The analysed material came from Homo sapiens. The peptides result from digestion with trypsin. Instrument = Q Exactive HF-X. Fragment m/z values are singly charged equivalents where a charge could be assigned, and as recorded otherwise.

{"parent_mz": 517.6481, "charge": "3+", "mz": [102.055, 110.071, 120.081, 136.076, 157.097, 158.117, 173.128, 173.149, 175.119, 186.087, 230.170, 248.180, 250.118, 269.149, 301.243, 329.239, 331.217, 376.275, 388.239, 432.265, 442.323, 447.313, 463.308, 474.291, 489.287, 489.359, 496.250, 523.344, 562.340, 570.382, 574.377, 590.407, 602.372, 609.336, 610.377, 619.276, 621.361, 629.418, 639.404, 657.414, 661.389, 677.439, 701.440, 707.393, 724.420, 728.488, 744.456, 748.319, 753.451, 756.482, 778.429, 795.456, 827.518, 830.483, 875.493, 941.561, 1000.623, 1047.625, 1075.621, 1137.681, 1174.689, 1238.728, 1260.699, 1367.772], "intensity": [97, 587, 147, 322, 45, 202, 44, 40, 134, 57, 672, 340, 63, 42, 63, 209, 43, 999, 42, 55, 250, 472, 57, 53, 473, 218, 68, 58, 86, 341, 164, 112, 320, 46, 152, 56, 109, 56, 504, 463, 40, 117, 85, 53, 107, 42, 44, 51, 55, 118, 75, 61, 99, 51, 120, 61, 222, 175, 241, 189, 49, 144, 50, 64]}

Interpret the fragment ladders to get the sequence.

A precursor at m/z 517.6481 with charge 3+ means a neutral mass of 1549.922 Da.

Start at 19.018 (water plus a proton) and follow the y series from the C-terminus:
y1 376.275: +357.257 = K(+229.16)
y2 447.313: +71.038 = A
y3 610.377: +163.064 = Y
y4 724.420: +114.043 = N
y5 795.456: +71.036 = A
Last y ion to MH+: 755.47 = an unassigned stretch

b ions: N-terminus first, starting mass one proton (1.007):
b1 329.239: +328.232 = V with the terminal +229.16
b2 442.323: +113.084 = L/I
b3 570.382: +128.059 = Q
b4 657.414: +87.032 = S
b5 756.482: +99.068 = V
b6 827.518: +71.036 = A
b7 941.561: +114.043 = N
(MH+ - H2O) less the final b ion: 591.36 = an unassigned stretch

Matched peptide: [TMT6plex]-VIQSVANYAK[TMT6plex]. Calculated mass: 1549.923 Da. Note that the steps do not separate L from I.

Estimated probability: 99%
Matched peaks:
136.08  Y immonium
186.09  internal-AN
230.17  whole tag
301.24  a1
329.24  b1
376.28  y1
442.32  b2
447.31  y2
570.38  b3
610.38  y3
629.42  a4
639.40  b4-H2O
657.41  b4
707.39  y4-NH3
724.42  y4
728.49  a5
756.48  b5
778.43  y5-NH3
795.46  y5
827.52  b6
941.56  b7